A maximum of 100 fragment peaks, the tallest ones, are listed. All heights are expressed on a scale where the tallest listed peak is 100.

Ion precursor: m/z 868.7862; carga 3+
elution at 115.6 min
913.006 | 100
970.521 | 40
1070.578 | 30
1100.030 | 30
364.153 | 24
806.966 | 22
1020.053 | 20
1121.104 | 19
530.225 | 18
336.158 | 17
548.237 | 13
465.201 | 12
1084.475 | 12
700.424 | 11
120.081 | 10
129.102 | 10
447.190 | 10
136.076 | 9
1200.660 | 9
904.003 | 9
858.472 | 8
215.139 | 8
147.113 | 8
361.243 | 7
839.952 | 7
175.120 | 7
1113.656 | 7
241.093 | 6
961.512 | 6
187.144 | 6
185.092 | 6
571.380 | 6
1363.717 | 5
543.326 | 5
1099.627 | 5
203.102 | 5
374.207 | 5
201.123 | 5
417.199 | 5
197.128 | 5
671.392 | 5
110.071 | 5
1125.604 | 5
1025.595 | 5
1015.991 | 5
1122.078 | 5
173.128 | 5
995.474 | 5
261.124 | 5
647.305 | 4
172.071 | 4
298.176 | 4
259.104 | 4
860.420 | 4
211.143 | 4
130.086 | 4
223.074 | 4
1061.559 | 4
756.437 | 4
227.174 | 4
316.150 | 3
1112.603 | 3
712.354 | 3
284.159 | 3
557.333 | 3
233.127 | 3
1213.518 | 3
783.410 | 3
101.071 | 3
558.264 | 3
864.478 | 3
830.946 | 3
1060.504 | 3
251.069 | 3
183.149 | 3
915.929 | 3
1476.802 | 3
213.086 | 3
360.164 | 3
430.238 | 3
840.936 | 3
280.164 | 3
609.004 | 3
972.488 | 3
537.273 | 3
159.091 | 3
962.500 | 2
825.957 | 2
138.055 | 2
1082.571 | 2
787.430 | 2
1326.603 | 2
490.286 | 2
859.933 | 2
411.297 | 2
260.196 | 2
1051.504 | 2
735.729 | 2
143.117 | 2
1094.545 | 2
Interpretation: C[Trioxidation]VLTTVDPDTGIIDRKEPLETLK, 85%
Modifications: trioxidation on C1; Theoretical neutral mass: 2603.3364 Da; Precursor mass error: +0.1 ppm; Explained intensity: 62%; Bond coverage: 16 of 22; Measured neutral mass: 2603.337 Da
Assignments:
129.102	y1-18
130.086	y1-17
147.113	y1
173.128	int. TV-28
183.149	int. PL-28
185.092	int. DP-28
187.144	int. LT-28
197.128	int. LT-18
201.123	int. TV
203.102	int. TT
211.143	int. PL
213.086	int. DP
215.139	int. LT
223.074	a2
227.174	int. II
251.069	b2
260.196	y2
316.150	int. TVD
336.158	a3
361.243	y3
364.153	b3
417.199	int. TTVD
447.190	b4-18
465.201	b4
490.286	y4
548.237	b5-18
557.333	y9(2+)
647.305	b6-18
671.392	y11(2+)
700.424	y6
756.437	y13(2+)
806.966	y14(2+)
864.478	y15(2+)
904.003	y16-18(2+)
913.006	y16(2+)
961.512	y17-18(2+)
970.521	y17(2+)
1020.053	y18(2+)
1070.578	y19(2+)
1113.656	y9
1121.104	y20(2+)

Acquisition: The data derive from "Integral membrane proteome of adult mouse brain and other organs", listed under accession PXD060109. Species: Mus musculus. Enzyme: trypsin.